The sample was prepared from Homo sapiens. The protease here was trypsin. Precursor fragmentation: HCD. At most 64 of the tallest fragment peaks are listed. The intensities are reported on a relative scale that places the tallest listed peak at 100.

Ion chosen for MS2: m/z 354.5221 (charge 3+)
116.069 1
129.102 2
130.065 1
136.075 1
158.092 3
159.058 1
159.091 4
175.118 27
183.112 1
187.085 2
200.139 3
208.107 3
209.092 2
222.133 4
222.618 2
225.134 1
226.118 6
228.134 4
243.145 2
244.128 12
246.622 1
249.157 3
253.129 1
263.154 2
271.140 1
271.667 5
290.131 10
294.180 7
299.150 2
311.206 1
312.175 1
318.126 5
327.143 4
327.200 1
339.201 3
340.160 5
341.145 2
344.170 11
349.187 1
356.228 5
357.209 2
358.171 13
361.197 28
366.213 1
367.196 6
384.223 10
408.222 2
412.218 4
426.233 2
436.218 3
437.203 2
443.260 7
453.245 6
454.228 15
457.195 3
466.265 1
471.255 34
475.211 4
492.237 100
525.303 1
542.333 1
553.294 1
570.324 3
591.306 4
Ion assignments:
y1-NH3 158.092
Imm-W 159.091
y1 175.118
int. NL-CO 200.139
b2-H2O 226.118
int. NL 228.134
int. KN 243.145
b2 244.128
y3++ 246.622
int. MW-CO 290.131
int. MW 318.126
int. NLV 327.200
b3-H2O 340.160
b3-NH3 341.145
y2-NH3 344.170
int. KNL 356.228
b3 358.171
y2 361.197
a4 443.260
b4-H2O 453.245
b4-NH3 454.228
b4 471.255
y3-NH3 475.211
y3 492.237
b5-NH3 553.294
b5 570.324
y4 591.306
Candidate: DKNLVMWR
Assignment confidence: confident, 99%
Molecular formula: C47H76N14O12S; Monoisotopic mass: 1060.5488 Da; Precursor mass error: -4.1 ppm; Matched intensity: 77%; Backbone bonds with an ion: 6 of 7; Species: Homo sapiens; Neutral mass: 1060.544 Da; Stretches of unproven order: D1-K2